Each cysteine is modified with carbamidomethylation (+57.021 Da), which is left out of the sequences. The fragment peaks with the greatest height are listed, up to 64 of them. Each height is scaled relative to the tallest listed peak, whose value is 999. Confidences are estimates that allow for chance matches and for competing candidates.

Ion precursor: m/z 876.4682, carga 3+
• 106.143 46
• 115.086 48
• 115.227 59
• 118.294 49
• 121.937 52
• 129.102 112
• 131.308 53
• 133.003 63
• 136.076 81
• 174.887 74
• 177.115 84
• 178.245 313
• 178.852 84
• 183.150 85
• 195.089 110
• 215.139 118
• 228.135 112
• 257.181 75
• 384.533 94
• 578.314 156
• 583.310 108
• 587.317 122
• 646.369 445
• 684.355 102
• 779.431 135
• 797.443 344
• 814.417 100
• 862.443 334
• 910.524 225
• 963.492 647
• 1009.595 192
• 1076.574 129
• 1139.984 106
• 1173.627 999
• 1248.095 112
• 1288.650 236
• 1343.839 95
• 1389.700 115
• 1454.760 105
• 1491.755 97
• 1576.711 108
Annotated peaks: y5 (646.369), y7 +SE (862.443), y8 +T (963.492), y9 +L (1076.574), y10 +P (1173.627), y10++ (587.317), y11 +D (1288.650), y12 +T (1389.700), b5 (583.310), b6 +T (684.355), b7 +I (797.443), b8 +L (910.524), b9 +V (1009.595), y10-H2O++ (578.314), b7-H2O (779.431), LT internal (215.139), VQ internal (228.135)
Top hit: PKDELTILVQTTDPLTSEPFNLR 99%
Modifications: none | Share of listed intensity explained: 67% | Cleavage: one end was not made by the enzyme | Order not shown by the fragments: P1-L5, Q10-T11, S17-E18, P19-R23

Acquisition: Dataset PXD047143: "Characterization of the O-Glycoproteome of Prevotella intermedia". Material from Prevotella intermedia ATCC 25611 = DSM 20706 was analysed. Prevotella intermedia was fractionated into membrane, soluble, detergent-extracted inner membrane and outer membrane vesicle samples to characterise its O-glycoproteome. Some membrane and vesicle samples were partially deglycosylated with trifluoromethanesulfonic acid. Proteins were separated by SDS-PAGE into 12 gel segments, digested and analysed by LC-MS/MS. Conditions of this sample: strain: ATCC 25611. Digestion protease: trypsin. Instrument: Orbitrap Fusion Lumos.